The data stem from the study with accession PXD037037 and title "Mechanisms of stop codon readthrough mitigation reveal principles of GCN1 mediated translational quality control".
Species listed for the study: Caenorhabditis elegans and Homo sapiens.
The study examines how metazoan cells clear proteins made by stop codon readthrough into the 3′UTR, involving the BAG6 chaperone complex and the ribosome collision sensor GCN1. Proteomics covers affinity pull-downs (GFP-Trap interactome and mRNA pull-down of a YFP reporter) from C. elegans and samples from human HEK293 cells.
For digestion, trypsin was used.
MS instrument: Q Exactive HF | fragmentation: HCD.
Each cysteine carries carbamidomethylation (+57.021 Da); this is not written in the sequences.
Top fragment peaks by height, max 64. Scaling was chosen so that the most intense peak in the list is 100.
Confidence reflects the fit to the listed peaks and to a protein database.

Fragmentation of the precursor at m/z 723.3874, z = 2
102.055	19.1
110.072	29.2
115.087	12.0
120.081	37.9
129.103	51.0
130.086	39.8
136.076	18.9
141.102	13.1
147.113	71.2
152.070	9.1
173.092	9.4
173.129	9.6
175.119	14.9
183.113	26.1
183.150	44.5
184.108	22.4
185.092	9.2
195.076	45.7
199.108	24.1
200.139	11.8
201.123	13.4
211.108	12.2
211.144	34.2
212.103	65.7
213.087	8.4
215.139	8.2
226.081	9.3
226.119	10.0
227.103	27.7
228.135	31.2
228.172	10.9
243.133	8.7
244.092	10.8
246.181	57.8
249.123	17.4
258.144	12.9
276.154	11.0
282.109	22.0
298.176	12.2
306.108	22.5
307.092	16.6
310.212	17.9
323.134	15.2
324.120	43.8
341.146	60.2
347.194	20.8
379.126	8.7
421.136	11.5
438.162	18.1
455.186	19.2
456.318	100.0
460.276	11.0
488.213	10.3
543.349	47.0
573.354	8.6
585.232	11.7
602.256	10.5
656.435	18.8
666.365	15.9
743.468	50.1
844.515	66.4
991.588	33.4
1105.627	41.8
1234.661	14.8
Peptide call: NPENFTSLSPIVK
Probability correct: 99%
PTMs: none
Calculated monoisotopic mass: 1444.7562 Da
Intensity explained: 79%
Cleavages seen: 11 of 12
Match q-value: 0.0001
Protein match: NADH dehydrogenase [ubiquinone] iron-sulfur protein 5 (nduf-5, Q9N3D9)
Residues the ladder does not order: P10-I11
Fragment annotation:
102.055	19.1 [imm(E)]
110.072	29.2 [unknown]
115.087	12.0 [unknown]
120.081	37.9 [imm(F)]
129.103	51.0 [y1-H2O]
130.086	39.8 [y1-NH3]
136.076	18.9 [unknown]
141.102	13.1 [unknown]
147.113	71.2 [y1]
152.070	9.1 [unknown]
173.092	9.4 [unknown]
173.129	9.6 [internal SL-CO]
175.119	14.9 [unknown]
183.113	26.1 [internal SL-H2O]
183.150	44.5 [internal PI-CO]
184.108	22.4 [a2]
185.092	9.2 [internal SP]
195.076	45.7 [b2-NH3]
199.108	24.1 [internal PE-CO]
200.139	11.8 [unknown]
201.123	13.4 [internal SL]
211.108	12.2 [unknown]
211.144	34.2 [internal PI]
212.103	65.7 [b2]
213.087	8.4 [unknown]
215.139	8.2 [unknown]
226.081	9.3 [internal EN-H2O]
226.119	10.0 [unknown]
227.103	27.7 [internal PE]
228.135	31.2 [unknown]
228.172	10.9 [y2-H2O]
243.133	8.7 [unknown]
244.092	10.8 [internal EN]
246.181	57.8 [y2]
249.123	17.4 [internal FT]
258.144	12.9 [unknown]
276.154	11.0 [unknown]
282.109	22.0 [unknown]
298.176	12.2 [internal LSP]
306.108	22.5 [unknown]
307.092	16.6 [unknown]
310.212	17.9 [internal PIV]
323.134	15.2 [b3-H2O]
324.120	43.8 [b3-NH3]
341.146	60.2 [b3]
347.194	20.8 [unknown]
379.126	8.7 [unknown]
421.136	11.5 [unknown]
438.162	18.1 [b4-NH3]
455.186	19.2 [b4]
456.318	100.0 [y4]
460.276	11.0 [unknown]
488.213	10.3 [internal PENF]
543.349	47.0 [y5]
573.354	8.6 [unknown]
585.232	11.7 [b5-NH3]
602.256	10.5 [b5]
656.435	18.8 [y6]
666.365	15.9 [y12++]
743.468	50.1 [y7]
844.515	66.4 [y8]
991.588	33.4 [y9]
1105.627	41.8 [y10]
1234.661	14.8 [y11]